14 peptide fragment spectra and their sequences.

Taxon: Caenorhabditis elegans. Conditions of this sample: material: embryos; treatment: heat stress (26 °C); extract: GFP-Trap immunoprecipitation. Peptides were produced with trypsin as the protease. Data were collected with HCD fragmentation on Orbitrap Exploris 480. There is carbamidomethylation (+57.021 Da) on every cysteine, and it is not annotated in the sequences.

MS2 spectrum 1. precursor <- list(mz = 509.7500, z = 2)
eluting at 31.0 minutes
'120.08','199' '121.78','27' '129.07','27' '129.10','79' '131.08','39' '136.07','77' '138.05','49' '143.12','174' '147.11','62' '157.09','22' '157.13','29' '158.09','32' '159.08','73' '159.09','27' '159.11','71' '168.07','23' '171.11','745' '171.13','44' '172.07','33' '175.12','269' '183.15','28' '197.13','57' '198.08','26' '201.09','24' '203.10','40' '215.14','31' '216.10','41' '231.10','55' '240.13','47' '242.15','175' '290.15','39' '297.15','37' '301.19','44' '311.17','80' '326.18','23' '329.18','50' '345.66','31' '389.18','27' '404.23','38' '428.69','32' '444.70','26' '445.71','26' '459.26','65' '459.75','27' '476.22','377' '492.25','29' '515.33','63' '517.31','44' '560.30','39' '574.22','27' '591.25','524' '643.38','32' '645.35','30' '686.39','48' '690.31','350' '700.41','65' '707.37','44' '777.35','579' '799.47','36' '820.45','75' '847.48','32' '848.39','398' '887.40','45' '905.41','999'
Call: LGASVDWDR (99%)
Protein's organism: Caenorhabditis elegans
Fragment matches: 175.12: y1, 290.15: y2, 476.22: y3, 591.25: y4, 690.31: y5, 345.66: y5++, 777.35: y6, 389.18: y6++, 848.39: y7, 905.41: y8, 171.11: b2, 242.15: b3, 329.18: b4, 158.09: y1-NH3, 574.22: y4-NH3, 887.40: y8-H2O, 444.70: y8-NH3++, 311.17: b4-H2O, 143.12: a2, 301.19: a4, 129.07: internal GA, 131.08: internal AS-CO, 159.08: internal AS, 198.08: internal GAS-H2O, 216.10: internal GAS, 159.09: Imm-W

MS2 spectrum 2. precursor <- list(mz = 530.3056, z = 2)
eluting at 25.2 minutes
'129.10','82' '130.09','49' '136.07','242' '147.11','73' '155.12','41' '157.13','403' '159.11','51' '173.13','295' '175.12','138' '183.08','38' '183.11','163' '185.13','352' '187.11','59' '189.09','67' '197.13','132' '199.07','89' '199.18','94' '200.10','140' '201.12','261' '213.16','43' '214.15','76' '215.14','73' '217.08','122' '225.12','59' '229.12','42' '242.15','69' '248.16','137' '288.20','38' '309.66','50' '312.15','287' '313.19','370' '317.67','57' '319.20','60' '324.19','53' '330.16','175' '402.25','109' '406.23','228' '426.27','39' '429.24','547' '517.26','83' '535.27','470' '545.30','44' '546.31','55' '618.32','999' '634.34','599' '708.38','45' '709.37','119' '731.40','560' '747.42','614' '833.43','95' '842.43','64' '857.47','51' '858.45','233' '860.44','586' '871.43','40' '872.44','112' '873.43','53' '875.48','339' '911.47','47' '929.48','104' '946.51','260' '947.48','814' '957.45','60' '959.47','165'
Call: LAQLVESATK (99%)
Protein's organism: Caenorhabditis elegans
Fragment matches: 147.11: y1, 248.16: y2, 319.20: y3, 406.23: y4, 535.27: y5, 634.34: y6, 317.67: y6++, 747.42: y7, 875.48: y8, 946.51: y9, 185.13: b2, 313.19: b3, 426.27: b4, 129.10: y1-H2O, 130.09: y1-NH3, 517.26: y5-H2O, 857.47: y8-H2O, 858.45: y8-NH3, 429.24: y8-H2O++, 157.13: a2, 189.09: internal ES-CO, 199.07: internal ES-H2O, 200.10: internal AQ, 201.12: internal VE-CO, 213.16: internal LV, 214.15: internal QL-CO, 217.08: internal ES, 229.12: internal VE, 242.15: internal QL

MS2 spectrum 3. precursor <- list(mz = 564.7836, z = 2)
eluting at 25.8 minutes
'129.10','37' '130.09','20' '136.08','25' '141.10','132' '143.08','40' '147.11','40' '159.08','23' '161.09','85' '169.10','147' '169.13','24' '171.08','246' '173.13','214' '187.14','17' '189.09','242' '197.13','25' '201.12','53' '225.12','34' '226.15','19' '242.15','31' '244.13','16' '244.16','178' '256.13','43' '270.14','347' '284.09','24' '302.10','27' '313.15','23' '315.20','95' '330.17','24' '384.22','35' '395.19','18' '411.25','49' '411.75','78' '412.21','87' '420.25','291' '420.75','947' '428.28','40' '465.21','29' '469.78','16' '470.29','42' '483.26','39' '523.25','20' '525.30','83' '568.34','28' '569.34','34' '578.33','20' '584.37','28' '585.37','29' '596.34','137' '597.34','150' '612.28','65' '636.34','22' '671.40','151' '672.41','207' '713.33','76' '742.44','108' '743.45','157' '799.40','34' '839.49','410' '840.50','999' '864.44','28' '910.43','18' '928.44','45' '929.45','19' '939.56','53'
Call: SIEYLQM(ox)TK (90%)
Protein's organism: Caenorhabditis elegans
Fragment matches: 147.11: y1, 395.19: y3, 523.25: y4, 636.34: y5, 799.40: y6, 928.44: y7, 201.12: b2, 330.17: b3, 129.10: y1-H2O, 130.09: y1-NH3, 864.44: y7-CH4SO, 910.43: y7-H2O, 173.13: a2, 136.08: Imm-Y

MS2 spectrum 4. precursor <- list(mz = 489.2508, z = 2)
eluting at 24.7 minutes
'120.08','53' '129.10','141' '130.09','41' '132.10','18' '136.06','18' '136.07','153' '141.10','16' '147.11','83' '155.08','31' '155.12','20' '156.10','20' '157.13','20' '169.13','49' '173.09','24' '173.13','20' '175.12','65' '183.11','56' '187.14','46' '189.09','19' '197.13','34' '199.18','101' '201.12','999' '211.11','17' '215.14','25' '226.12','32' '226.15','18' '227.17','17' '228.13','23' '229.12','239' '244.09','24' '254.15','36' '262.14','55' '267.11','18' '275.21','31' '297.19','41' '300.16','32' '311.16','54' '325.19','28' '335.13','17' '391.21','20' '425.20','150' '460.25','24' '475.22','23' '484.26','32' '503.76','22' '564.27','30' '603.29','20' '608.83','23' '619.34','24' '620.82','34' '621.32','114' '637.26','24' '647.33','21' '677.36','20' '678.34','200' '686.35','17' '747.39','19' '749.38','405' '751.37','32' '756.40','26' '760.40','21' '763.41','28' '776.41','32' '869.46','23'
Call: DLAGPVYDK (99%)
Protein's organism: Caenorhabditis elegans
Fragment matches: 147.11: y1, 262.14: y2, 425.20: y3, 621.32: y5, 311.16: y5++, 678.34: y6, 749.38: y7, 229.12: b2, 300.16: b3, 129.10: y1-H2O, 130.09: y1-NH3, 211.11: b2-H2O, 201.12: a2, 155.08: internal GP, 169.13: internal PV-CO, 197.13: internal PV, 226.12: internal AGP, 254.15: internal GPV, 325.19: internal AGPV, 475.22: internal PVYD, 136.07: Imm-Y

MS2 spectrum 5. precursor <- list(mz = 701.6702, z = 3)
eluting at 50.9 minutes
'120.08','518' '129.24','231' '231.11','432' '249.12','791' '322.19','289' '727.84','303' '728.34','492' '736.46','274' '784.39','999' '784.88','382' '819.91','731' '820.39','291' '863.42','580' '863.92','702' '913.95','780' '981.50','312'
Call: EFTSALNDLMYGREDTLK (90%)
Protein's organism: Caenorhabditis elegans
Fragment matches: 981.50: y8, 727.84: y12++, 784.39: y13++, 819.91: y14++, 863.42: y15++, 913.95: y16++, 249.12: a2, 120.08: Imm-F, 728.34: y12++ 13C, 863.92: y15++ 13C

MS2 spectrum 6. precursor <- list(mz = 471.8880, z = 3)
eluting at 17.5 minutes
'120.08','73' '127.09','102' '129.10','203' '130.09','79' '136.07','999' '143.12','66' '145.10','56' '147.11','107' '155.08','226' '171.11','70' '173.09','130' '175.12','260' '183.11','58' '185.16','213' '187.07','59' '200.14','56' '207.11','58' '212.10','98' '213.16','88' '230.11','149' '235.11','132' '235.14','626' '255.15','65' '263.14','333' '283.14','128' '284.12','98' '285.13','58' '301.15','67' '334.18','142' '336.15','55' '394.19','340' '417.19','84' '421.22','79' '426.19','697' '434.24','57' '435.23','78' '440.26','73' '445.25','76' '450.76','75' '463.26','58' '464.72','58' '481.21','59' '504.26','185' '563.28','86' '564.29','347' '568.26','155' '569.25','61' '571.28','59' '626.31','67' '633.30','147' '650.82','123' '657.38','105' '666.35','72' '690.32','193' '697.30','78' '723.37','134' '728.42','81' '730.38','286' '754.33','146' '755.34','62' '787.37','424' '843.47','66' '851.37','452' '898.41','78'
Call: VYATQPGEM(ox)M(ox)VR (99%)
Protein's organism: Caenorhabditis elegans
Fragment matches: 175.12: y1, 421.22: y3, 568.26: y4, 697.30: y5, 754.33: y6, 851.37: y7, 426.19: y7++, 263.14: b2, 334.18: b3, 435.23: b4, 563.28: b5, 504.26: y4-CH4SO, 633.30: y5-CH4SO, 690.32: y6-CH4SO, 787.37: y7-CH4SO, 394.19: y7-CH4SO++, 417.19: y7-H2O++, 481.21: y8-H2O++, 235.14: a2, 127.09: internal PG-CO, 145.10: internal AT-CO, 155.08: internal PG, 173.09: internal AT, 187.07: internal GE, 207.11: internal YA-CO, 212.10: internal TQ-H2O, 230.11: internal TQ, 235.11: internal YA, 283.14: internal QPG, 284.12: internal PGE, 301.15: internal ATQ, 336.15: internal YAT, 136.07: Imm-Y

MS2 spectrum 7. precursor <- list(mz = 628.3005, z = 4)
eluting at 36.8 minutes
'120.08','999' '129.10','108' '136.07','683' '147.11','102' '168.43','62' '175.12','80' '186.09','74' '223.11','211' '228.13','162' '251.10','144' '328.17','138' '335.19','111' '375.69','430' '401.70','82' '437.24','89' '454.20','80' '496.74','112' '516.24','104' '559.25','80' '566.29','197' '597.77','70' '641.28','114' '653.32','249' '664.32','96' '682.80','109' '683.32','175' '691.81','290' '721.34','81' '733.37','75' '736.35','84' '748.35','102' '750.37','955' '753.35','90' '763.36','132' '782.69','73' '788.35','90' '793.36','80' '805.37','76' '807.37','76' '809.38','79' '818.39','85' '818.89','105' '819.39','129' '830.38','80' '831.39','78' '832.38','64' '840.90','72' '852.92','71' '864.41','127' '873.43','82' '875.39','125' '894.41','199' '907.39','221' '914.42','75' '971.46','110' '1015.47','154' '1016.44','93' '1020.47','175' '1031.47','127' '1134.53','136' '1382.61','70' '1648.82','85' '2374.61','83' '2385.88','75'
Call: FGGNHGIFANITSYHSAANTDSTK (99%)
Protein's organism: Caenorhabditis elegans
Fragment matches: 147.11: y1, 335.19: y3, 807.37: y8, 894.41: y9, 1031.47: y10, 516.24: y10++, 597.77: y11++, 641.28: y12++, 1382.61: y13, 691.81: y13++, 748.35: y14++, 805.37: y15++, 914.42: y17++, 683.32: b7, 830.38: b8, 1015.47: b10, 129.10: y1-H2O, 682.80: y13-H2O++, 832.38: y16-NH3++, 971.46: b19-H2O++, 186.09: internal AN, 223.11: internal SY-CO, 228.13: internal NI, 251.10: internal SY, 120.08: Imm-F, 136.07: Imm-Y

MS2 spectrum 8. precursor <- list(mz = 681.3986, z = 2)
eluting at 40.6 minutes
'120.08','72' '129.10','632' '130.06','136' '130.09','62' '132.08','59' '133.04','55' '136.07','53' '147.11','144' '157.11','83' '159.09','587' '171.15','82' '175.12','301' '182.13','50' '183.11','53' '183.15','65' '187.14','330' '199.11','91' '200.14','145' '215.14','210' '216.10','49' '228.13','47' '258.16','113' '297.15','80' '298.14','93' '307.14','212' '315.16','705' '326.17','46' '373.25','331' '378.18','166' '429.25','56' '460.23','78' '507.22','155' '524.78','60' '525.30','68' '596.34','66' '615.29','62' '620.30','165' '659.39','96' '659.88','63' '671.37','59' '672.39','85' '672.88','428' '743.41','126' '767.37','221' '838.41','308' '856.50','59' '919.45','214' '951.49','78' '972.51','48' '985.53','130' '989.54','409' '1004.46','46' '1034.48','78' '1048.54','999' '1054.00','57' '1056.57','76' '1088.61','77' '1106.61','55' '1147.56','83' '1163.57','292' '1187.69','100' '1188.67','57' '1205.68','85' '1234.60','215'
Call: RVFGVTTLDVVR (90%)
Protein's organism: Caenorhabditis elegans
Fragment matches: 175.12: y1, 373.25: y3, 1106.61: y10, 1205.68: y11, 989.54: b9, 1088.61: b10, 157.11: y1-H2O, 856.50: b8-H2O, 429.25: b8-NH3++, 972.51: b9-NH3, 672.39: prec-H2O++, 672.88: prec-NH3++, 120.08: Imm-F

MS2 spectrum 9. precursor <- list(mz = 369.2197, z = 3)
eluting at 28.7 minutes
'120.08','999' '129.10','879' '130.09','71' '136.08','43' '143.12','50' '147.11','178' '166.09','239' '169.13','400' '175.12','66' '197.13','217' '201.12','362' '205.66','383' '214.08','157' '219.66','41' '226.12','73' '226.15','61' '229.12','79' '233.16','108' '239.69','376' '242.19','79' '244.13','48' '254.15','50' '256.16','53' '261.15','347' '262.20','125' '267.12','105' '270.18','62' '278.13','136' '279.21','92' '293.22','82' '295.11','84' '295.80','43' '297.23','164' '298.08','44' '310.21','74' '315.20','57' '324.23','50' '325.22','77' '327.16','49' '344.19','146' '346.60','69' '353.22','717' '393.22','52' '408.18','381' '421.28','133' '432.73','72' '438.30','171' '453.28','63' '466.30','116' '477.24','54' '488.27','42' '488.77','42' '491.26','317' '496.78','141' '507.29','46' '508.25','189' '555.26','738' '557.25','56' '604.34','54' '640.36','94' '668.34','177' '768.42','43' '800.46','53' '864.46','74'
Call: IKPVLFM(ox)NK (99%)
Protein's organism: Caenorhabditis elegans
Fragment matches: 147.11: y1, 261.15: y2, 408.18: y3, 555.26: y4, 278.13: y4++, 668.34: y5, 864.46: y7, 432.73: y7++, 496.78: y8++, 242.19: b2, 438.30: b4, 219.66: b4++, 129.10: y1-H2O, 130.09: y1-NH3, 244.13: y2-NH3, 344.19: y3-CH4SO, 491.26: y4-CH4SO, 604.34: y5-CH4SO, 800.46: y7-CH4SO, 488.27: y8-NH3++, 421.28: b4-NH3, 310.21: internal PVL, 325.22: internal KPV, 120.08: Imm-F

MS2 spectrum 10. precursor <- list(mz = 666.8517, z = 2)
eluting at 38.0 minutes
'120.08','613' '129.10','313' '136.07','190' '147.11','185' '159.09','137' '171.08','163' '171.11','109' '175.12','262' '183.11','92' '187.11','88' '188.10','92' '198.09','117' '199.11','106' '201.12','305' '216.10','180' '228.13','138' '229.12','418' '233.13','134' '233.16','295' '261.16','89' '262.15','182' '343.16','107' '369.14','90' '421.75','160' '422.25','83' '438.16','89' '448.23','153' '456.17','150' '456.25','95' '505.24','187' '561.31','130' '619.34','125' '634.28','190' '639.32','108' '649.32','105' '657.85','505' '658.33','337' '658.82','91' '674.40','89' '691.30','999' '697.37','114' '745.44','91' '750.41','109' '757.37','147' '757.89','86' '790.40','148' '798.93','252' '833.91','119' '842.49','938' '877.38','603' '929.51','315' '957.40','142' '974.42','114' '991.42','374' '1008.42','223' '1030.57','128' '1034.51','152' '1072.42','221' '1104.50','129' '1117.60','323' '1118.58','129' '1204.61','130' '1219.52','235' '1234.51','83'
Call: QSSTSPALICLR (99%)
Protein's organism: Caenorhabditis elegans
Fragment matches: 175.12: y1, 448.23: y3, 561.31: y4, 674.40: y5, 745.44: y6, 842.49: y7, 421.75: y7++, 929.51: y8, 1030.57: y9, 1117.60: y10, 216.10: b2, 198.09: b2-H2O, 188.10: a2, 657.85: prec-H2O++, 658.33: prec-NH3++

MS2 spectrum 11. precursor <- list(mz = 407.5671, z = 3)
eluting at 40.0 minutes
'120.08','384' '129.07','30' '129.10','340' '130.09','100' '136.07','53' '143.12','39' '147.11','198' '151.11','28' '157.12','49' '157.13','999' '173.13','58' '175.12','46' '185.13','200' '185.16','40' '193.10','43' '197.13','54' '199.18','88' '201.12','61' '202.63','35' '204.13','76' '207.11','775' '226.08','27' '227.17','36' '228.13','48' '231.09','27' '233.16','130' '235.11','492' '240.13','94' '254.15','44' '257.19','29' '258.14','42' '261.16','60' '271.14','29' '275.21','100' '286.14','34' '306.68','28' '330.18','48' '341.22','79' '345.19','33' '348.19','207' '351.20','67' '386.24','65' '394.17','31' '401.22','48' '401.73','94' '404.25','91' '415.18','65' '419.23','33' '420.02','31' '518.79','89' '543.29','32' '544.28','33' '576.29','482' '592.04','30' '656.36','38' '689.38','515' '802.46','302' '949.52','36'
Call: ALSFLLGDEKK (99%)
Protein's organism: Caenorhabditis elegans
Fragment matches: 147.11: y1, 275.21: y2, 404.25: y3, 202.63: y3++, 576.29: y5, 689.38: y6, 345.19: y6++, 802.46: y7, 401.73: y7++, 949.52: y8, 518.79: y9++, 185.13: b2, 419.23: b4, 129.10: y1-H2O, 130.09: y1-NH3, 386.24: y3-H2O, 254.15: b3-H2O, 401.22: b4-H2O, 157.13: a2, 173.13: internal LS-CO, 201.12: internal LS, 207.11: internal SF-CO, 233.16: internal FL-CO, 235.11: internal SF, 240.13: internal EK-H2O, 258.14: internal EK, 261.16: internal FL, 286.14: internal LGD, 330.18: internal LSF-H2O, 348.19: internal LSF, 415.18: internal LGDE, 120.08: Imm-F

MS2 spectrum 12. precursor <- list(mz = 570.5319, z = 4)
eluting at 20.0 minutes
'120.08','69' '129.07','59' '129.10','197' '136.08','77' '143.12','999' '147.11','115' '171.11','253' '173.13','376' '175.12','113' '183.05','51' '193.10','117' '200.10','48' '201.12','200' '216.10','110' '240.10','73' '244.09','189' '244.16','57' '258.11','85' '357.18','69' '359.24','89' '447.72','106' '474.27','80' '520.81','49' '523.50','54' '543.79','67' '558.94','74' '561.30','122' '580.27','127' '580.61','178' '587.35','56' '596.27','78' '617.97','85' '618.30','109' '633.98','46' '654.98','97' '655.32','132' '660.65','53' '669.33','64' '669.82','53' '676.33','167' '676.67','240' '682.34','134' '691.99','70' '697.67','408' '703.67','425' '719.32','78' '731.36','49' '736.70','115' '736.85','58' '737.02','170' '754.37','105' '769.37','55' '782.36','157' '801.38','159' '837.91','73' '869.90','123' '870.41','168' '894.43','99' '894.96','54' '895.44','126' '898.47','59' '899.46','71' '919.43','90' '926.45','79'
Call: AVEQLHEEQEHSM(ox)KIDALR (99%)
Protein's organism: Caenorhabditis elegans
Fragment matches: 175.12: y1, 359.24: y3, 474.27: y4, 587.35: y5, 543.79: y9++, 736.85: y12++, 801.38: y13++, 869.90: y14++, 580.27: y14+++, 926.45: y15++, 617.97: y15+++, 660.65: y16+++, 703.67: y17+++, 171.11: b2, 837.91: y14-CH4SO++, 143.12: a2, 357.18: internal VEQ, 580.61: y14+++ 13C, 618.30: y15+++ 13C, 870.41: y14++ 13C

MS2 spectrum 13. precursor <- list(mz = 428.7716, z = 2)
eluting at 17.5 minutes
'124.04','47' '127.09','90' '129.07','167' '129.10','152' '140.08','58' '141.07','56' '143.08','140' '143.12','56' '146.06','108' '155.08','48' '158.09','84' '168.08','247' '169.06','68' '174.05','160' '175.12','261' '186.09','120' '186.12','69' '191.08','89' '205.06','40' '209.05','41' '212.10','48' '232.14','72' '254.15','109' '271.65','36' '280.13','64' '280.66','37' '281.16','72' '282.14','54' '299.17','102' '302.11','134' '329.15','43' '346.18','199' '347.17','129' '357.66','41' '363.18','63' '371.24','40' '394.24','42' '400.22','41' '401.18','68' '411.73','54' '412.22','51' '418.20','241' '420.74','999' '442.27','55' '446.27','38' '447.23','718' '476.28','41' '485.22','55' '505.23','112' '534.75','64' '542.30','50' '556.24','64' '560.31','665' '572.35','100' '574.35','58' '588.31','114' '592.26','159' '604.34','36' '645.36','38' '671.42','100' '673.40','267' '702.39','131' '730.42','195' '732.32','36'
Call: GKVNLIGR (90%)
Protein's organism: Caenorhabditis elegans
Fragment matches: 175.12: y1, 232.14: y2, 572.35: y5, 671.42: y6, 186.12: b2, 158.09: y1-NH3

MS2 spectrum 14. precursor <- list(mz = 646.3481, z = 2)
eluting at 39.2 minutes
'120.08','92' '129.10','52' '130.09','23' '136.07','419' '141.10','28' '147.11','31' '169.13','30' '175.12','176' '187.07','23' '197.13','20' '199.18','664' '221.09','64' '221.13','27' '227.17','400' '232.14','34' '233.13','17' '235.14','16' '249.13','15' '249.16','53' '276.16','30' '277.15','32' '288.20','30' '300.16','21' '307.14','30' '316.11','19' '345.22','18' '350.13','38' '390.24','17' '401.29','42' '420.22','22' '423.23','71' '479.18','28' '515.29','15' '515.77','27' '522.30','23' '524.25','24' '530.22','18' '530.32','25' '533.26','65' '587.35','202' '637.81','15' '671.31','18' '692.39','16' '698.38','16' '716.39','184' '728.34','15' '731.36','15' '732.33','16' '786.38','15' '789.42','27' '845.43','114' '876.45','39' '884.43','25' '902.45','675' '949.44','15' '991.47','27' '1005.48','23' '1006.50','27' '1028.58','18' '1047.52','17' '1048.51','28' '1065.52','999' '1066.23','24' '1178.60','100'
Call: ILYGEEGELIR (99%)
Protein's organism: Caenorhabditis elegans
Fragment matches: 175.12: y1, 288.20: y2, 401.29: y3, 530.32: y4, 587.35: y5, 716.39: y6, 845.43: y7, 902.45: y8, 1065.52: y9, 533.26: y9++, 1178.60: y10, 227.17: b2, 390.24: b3, 698.38: y6-H2O, 524.25: y9-H2O++, 199.18: a2, 187.07: internal GE, 221.09: internal YG, 249.16: internal LY-CO, 277.15: internal LY, 316.11: internal GEE, 350.13: internal YGE, 136.07: Imm-Y